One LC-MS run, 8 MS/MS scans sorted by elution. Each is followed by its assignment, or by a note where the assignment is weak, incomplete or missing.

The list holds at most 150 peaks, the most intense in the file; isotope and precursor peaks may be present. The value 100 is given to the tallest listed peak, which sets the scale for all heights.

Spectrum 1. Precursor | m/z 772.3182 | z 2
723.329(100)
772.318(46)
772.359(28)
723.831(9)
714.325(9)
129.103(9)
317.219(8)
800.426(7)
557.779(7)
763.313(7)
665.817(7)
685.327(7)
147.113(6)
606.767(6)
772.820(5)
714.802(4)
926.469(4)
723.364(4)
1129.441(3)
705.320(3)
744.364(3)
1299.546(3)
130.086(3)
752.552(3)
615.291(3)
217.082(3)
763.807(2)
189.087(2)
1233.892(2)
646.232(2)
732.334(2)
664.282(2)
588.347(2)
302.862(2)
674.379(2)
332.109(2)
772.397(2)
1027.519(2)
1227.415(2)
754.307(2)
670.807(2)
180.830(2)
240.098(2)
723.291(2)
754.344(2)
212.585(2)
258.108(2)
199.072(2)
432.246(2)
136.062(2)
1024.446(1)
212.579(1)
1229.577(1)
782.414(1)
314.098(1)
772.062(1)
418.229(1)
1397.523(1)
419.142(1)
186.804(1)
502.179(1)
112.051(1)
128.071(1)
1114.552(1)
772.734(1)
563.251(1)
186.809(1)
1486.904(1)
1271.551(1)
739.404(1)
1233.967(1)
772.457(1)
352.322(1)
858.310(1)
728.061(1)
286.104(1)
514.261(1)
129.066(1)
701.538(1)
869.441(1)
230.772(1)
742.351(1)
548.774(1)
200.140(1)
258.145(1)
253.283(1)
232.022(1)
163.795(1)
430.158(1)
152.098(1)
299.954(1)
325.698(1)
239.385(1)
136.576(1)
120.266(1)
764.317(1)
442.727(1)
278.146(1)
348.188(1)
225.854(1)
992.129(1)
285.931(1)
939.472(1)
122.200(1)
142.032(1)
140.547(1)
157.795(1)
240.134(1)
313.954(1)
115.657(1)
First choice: DTDSTGS(+79.97)PDRDGIK
Conf.: 98%
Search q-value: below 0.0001
Matched peaks: 129.103 y1-H2O; 130.086 y1-NH3; 147.113 y1; 189.087 a2; 199.072 b2-H2O; 217.082 b2; 314.098 b3-H2O; 317.219 y3; 332.109 b3; 419.142 b4; 432.246 y4; 502.179 b5-H2O; 514.261 y10-H3PO4^2+; 557.779 y11-H3PO4^2+; 563.251 y10^2+; 588.347 y5; 606.767 y11^2+; 615.291 y12-H3PO4^2+; 646.232 b7-H3PO4; 664.282 y12^2+; 665.817 y13-H3PO4^2+; 714.802 y13^2+; 723.329 parent-H3PO4^2+; 723.831 parent-H3PO4^2+ isotope; 763.313 parent-H2O^2+; 772.318 parent^2+; 782.414 y7-H2O; 800.426 y7; 858.310 b9-H3PO4; 869.441 y8-H3PO4; 926.469 y9-H3PO4; 1024.446 y9; 1027.519 y10-H3PO4; 1114.552 y11-H3PO4; 1129.441 b11-H3PO4; 1227.415 b11; 1229.577 y12-H3PO4; 1299.546 b13-H3PO4; 1397.523 b13

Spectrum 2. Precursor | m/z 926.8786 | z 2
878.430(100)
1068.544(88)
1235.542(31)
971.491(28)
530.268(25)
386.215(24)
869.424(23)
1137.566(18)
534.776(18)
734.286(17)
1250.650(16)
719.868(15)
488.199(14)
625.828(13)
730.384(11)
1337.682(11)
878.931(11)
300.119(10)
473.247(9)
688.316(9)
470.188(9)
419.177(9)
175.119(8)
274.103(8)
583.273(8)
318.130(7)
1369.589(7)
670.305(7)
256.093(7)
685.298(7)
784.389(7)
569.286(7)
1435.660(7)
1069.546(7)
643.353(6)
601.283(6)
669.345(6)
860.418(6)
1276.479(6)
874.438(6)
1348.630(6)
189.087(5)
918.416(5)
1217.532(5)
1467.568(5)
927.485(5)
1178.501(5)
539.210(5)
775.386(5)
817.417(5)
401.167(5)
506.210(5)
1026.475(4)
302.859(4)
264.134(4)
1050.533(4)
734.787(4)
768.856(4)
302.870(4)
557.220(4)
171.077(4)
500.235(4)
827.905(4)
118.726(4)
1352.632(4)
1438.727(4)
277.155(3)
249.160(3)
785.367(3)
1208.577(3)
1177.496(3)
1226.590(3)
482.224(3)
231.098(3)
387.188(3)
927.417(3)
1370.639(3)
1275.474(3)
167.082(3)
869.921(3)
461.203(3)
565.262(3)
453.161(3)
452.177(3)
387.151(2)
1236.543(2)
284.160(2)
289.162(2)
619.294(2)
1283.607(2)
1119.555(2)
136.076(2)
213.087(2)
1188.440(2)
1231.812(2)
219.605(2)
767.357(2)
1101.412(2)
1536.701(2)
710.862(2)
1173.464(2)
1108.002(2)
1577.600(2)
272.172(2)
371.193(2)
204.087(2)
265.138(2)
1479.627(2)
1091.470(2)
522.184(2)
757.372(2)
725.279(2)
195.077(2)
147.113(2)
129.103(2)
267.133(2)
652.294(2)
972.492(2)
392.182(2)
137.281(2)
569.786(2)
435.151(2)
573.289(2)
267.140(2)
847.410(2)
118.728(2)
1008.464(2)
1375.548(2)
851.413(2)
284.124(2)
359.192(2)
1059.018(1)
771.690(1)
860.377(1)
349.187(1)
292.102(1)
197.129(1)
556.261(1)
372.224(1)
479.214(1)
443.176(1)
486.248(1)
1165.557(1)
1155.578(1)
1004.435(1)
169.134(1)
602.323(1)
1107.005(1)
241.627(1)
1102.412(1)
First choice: LYDSVSSTDGEDS(+79.97)LER
Conf.: 40%
Competing matches: LYDSVSST(+79.97)DGEDSLER (40%); LYDSVSS(+79.97)TDGEDSLER (5%)
Matched peaks, assuming the first: 136.076 imm(Y); 175.119 y1; 249.160 a2; 277.155 b2; 392.182 b3; 461.203 b4-H2O; 479.214 b4; 1101.412 y9; 1102.412 y9 isotope; 1177.496 y11-H3PO4; 1188.440 y10; 1275.474 y11

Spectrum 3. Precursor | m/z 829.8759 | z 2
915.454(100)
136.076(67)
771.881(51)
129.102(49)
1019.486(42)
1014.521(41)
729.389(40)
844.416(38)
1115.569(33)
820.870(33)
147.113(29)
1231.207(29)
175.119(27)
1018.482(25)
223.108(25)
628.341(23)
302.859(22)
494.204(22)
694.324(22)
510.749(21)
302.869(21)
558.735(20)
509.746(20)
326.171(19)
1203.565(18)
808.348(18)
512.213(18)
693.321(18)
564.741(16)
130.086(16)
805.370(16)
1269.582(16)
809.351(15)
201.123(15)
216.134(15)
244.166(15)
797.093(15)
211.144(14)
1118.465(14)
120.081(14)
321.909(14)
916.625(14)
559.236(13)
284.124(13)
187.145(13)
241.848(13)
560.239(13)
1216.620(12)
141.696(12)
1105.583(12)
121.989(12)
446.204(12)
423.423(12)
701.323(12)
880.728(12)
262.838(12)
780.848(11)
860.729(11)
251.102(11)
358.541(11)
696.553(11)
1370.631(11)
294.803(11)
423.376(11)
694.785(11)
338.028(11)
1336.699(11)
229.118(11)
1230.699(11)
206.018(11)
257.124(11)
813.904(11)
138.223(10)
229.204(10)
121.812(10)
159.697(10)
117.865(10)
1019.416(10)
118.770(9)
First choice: QS(+79.97)FTTVADTPENLR
Conf.: 98%
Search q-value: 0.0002
Matched peaks: 120.081 imm(F); 175.119 y1; 446.204 b4-H3PO4; 628.341 y5; 729.389 y6; 820.870 parent-H2O^2+; 844.416 y7; 915.454 y8; 1014.521 y9; 1115.569 y10; 1216.620 y11

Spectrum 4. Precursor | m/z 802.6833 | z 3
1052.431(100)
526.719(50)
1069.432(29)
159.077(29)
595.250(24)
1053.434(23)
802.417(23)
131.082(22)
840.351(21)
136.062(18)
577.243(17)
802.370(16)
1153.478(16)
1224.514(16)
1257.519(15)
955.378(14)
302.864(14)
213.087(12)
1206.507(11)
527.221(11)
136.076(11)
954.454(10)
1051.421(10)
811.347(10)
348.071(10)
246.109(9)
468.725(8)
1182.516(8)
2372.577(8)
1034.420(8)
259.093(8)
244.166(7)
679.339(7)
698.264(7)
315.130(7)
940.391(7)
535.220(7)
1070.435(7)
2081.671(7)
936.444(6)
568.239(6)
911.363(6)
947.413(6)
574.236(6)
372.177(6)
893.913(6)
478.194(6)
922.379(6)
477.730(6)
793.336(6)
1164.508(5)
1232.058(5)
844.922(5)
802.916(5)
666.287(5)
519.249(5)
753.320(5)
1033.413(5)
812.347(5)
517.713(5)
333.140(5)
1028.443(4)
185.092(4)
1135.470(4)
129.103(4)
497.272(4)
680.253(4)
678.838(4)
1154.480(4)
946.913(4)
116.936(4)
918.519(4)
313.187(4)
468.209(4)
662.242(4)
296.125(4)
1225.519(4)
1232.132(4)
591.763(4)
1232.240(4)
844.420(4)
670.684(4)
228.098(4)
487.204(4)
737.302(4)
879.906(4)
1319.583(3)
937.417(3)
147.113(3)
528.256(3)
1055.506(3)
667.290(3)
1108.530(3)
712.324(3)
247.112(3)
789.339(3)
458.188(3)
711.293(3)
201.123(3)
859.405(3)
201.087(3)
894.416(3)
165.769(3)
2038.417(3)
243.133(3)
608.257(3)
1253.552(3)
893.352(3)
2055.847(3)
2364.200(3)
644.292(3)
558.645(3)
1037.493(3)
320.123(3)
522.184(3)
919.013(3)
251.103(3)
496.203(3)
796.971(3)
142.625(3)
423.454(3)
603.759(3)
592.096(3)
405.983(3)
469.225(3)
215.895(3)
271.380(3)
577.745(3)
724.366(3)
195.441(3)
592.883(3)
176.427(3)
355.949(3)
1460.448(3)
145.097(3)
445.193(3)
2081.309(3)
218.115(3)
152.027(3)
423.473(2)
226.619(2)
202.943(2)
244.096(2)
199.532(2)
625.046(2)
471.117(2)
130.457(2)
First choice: SASSYSDIEEIATPDSSAPSS(+79.97)PK
Conf.: 95%
Matched peaks: 129.103 y1-H2O; 131.082 a2; 136.076 imm(Y); 147.113 y1; 159.077 b2; 185.092 int. PS; 213.087 int. PD; 218.115 a3; 228.098 b3-H2O; 243.133 int. IE; 244.166 y2; 246.109 b3; 247.112 b3 isotope; 251.103 int. SY; 259.093 int. EE; 313.187 y3-H3PO4; 315.130 b4-H2O; 333.140 b4; 372.177 int. IEE; 445.193 int. SDIE; 458.188 int. PDSSA; 468.209 a5; 477.730 y10-H3PO4^2+; 478.194 y9^2+; 487.204 int. DIEE; 496.203 b5; 497.272 y5-H3PO4; 517.713 y10-H2O^2+; 526.719 y10^2+; 527.221 y10^2+ isotope; 528.256 y11-H3PO4^2+; 568.239 y11-H2O^2+; 577.243 y11^2+; 577.745 y11^2+ isotope; 595.250 y5; 603.759 y12-H2O^2+; 666.287 y6; 667.290 y6 isotope; 680.253 b7-H2O; 698.264 b7; 753.320 y7; 789.339 y15-H2O^2+; 793.336 b8-H2O; 811.347 b8; 812.347 b8 isotope; 840.351 y8; 922.379 b9-H2O; 940.391 b9; 946.913 y18-H2O^2+; 947.413 y18-NH3^2+; 954.454 y10-H3PO4; 955.378 y9; 1028.443 y19-H2O^2+; 1034.420 y10-H2O; 1051.421 b10-H2O; 1052.431 y10; 1053.434 y10 isotope; 1055.506 y11-H3PO4; 1069.432 b10; 1070.435 b10 isotope; 1135.470 y11-H2O; 1153.478 y11; 1154.480 y11 isotope; 1164.508 b11-H2O; 1182.516 b11; 1206.507 y12-H2O; 1224.514 y12; 1225.519 y12 isotope; 1253.552 b12; 1319.583 y13-H2O

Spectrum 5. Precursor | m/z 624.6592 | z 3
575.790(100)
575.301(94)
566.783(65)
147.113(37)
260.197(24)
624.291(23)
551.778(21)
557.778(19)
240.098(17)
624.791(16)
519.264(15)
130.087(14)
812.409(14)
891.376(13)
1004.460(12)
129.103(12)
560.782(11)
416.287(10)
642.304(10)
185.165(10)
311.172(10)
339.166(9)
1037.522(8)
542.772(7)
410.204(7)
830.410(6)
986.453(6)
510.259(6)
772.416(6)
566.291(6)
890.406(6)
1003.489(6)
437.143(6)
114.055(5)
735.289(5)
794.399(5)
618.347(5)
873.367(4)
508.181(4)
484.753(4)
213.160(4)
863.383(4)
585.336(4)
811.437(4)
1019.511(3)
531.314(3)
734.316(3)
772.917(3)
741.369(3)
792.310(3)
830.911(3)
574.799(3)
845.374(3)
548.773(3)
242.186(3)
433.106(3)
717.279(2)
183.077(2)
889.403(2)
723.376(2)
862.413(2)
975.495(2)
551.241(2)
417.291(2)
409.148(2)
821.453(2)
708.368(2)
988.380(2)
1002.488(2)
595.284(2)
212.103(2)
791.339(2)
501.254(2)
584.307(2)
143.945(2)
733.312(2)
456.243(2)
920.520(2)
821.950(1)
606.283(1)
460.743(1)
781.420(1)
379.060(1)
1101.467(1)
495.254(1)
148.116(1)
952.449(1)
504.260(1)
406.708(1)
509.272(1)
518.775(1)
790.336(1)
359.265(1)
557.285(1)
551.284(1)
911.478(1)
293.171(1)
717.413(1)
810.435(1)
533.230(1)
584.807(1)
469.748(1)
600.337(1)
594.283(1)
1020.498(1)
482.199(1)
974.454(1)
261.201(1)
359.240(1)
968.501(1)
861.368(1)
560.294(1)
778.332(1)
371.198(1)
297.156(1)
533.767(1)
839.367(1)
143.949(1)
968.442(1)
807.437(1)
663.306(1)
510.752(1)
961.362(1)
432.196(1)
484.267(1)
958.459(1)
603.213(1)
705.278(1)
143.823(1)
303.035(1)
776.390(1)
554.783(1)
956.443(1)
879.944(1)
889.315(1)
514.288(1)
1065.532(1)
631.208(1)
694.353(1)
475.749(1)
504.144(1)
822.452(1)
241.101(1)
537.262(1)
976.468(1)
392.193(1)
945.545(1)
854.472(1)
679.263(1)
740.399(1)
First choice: LVSQEHLLLSS(+79.97)PEALR
Conf.: 55%
Competing matches: LVSQEHLLLS(+79.97)SPEALR (30%)
Matched peaks, assuming the first: 185.165 a2; 213.160 b2; 293.171 y5^2+; 339.166 b6-NH3^2+; 359.240 y3; 371.198 y7-H3PO4^2+; 585.336 y5; 694.353 b6; 734.316 y6-H2O; 781.420 y14-H3PO4^2+; 807.437 b7; 830.410 y14^2+; 830.911 y14^2+ isotope; 839.367 y7; 854.472 y8-H3PO4; 879.944 y15^2+; 920.520 b8; 952.449 y8; 1065.532 y9

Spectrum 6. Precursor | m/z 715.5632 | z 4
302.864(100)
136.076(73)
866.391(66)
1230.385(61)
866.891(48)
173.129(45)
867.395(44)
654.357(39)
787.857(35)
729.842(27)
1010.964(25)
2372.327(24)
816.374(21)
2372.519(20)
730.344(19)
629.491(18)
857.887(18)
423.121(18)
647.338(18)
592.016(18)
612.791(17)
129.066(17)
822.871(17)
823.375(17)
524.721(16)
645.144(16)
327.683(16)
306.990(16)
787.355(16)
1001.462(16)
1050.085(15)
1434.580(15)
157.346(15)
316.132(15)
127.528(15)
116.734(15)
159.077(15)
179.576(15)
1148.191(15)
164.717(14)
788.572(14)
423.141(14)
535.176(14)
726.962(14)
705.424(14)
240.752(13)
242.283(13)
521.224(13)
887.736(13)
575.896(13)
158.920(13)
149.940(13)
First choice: SSMASS(+79.97)PISSISADSFYADIDHHTPR
Conf.: 20%
Competing matches: S(+79.97)SMASSPISSISADSFYADIDHHTPR (15%); SS(+79.97)MASSPISSISADSFYADIDHHTPR (10%); SSMAS(+79.97)SPISSISADSFYADIDHHTPR (5%)
Matched peaks, assuming the first: 136.076 imm(Y); 612.791 y10^2+; 647.338 y5; 729.842 y12^2+; 730.344 y12^2+ isotope; 787.355 y13^2+; 822.871 y14^2+; 823.375 y14^2+ isotope; 866.391 y15^2+; 866.891 y15^2+ isotope; 867.395 y15^2+ 2nd isotope

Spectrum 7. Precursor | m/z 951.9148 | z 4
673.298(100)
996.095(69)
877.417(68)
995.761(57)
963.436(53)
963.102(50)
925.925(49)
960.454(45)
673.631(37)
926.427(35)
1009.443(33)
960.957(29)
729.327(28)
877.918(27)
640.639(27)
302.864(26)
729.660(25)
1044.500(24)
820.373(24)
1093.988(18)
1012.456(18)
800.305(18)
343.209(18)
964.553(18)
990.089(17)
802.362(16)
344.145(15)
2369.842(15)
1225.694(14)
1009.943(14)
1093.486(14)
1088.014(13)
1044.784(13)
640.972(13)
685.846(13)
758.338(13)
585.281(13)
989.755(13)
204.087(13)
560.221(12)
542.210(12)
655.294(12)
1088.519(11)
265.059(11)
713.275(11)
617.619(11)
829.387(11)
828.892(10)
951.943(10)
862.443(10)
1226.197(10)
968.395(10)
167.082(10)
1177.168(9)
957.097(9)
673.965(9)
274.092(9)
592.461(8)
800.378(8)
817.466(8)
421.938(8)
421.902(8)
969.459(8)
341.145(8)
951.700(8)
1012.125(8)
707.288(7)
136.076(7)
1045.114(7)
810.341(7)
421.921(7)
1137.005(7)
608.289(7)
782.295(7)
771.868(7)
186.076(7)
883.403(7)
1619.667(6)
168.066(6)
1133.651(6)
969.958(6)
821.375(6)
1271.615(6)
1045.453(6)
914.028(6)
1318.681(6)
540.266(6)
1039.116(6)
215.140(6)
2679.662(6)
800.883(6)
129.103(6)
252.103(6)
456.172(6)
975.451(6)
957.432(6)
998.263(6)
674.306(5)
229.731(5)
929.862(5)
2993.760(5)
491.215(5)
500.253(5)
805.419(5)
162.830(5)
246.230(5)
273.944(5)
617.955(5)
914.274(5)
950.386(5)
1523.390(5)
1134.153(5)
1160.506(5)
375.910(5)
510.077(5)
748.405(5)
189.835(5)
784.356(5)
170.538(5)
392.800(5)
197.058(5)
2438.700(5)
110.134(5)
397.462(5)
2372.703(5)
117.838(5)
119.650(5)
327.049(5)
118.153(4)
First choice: DTLDDLFPNEDEQSPAPS(+79.97)PGGGDVSGQHGGYEIPAR
Conf.: 99%
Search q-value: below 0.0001
Matched peaks: 136.076 imm(Y); 215.140 int. TL; 265.059 int. PS(+79.97); 341.145 int. PNE; 343.209 y3; 344.145 int. LDD; 456.172 int. PNED; 491.215 int. DDLF; 500.253 y9^2+; 542.210 b5-H2O; 560.221 b5; 585.281 y18^3+; 655.294 b6-H2O; 673.298 b6; 674.306 b6 isotope; 685.846 y13^2+; 713.275 int. PNEDEQ; 729.327 y22^3+; 729.660 y22^3+ isotope; 748.405 y6; 758.338 y23^3+; 771.868 y15^2+; 800.378 y16^2+; 800.883 y16^2+ isotope; 802.362 b7-H2O; 805.419 y7; 820.373 b7; 821.375 b7 isotope; 828.892 y17^2+; 829.387 y17^2+ isotope; 862.443 y8; 877.417 y18^2+; 877.918 y18^2+ isotope; 960.454 y20-H3PO4^2+; 960.957 y20-H3PO4^2+ isotope; 995.761 y29^3+; 996.095 y29^3+ isotope; 1009.443 y20^2+; 1009.943 y20^2+ isotope; 1044.500 y22-H3PO4^2+; 1044.784 y30^3+; 1045.114 y30^3+ isotope; 1045.453 y30^3+ 2nd isotope; 1088.014 y23-H3PO4^2+; 1088.519 y23-H3PO4^2+ isotope; 1093.486 y22^2+; 1093.988 y22^2+ isotope; 1137.005 y23^2+; 1160.506 b10; 1271.615 y12; 1619.667 b14

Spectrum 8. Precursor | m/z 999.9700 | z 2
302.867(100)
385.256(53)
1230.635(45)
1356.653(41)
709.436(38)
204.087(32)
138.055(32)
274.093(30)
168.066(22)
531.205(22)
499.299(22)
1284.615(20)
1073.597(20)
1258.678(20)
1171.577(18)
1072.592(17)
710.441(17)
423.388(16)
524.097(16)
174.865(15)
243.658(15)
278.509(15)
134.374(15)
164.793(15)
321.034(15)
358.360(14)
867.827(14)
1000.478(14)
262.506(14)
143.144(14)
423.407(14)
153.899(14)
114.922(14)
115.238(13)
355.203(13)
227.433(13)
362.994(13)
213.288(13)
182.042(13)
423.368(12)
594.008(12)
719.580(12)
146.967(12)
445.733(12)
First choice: ATENDIANFFS(+79.97)PLNPIR
Conf.: 90%
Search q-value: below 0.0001
Matched peaks: 385.256 y3; 499.299 y4; 531.205 b5; 709.436 y6; 710.441 y6 isotope; 1072.592 y9-H3PO4; 1073.597 y9-H3PO4 isotope; 1284.615 y10

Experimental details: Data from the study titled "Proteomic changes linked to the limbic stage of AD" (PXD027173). The material is from Homo sapiens. Postmortem brain regions affected in the limbic stage of Alzheimer's disease (Braak III-IV) were compared with control brains by global proteomics, acetylation stoichiometry and phosphoproteomics. The regions are total hippocampus, CA1, entorhinal cortex and perirhinal cortex. Only 7 runs are deposited here, all from Alzheimer's disease tissue, mostly phosphoproteome runs. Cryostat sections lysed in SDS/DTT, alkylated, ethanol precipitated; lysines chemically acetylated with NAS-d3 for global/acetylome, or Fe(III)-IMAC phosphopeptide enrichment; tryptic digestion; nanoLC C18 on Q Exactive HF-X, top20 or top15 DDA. The sample: material: brain tissue, entorhinal cortex; clinical group: Alzheimer's disease (Braak stage III-IV); extract: Fe(III)-IMAC phosphopeptide enrichment. The enzyme used for digestion was trypsin. The technique used to fragment the peptides was HCD.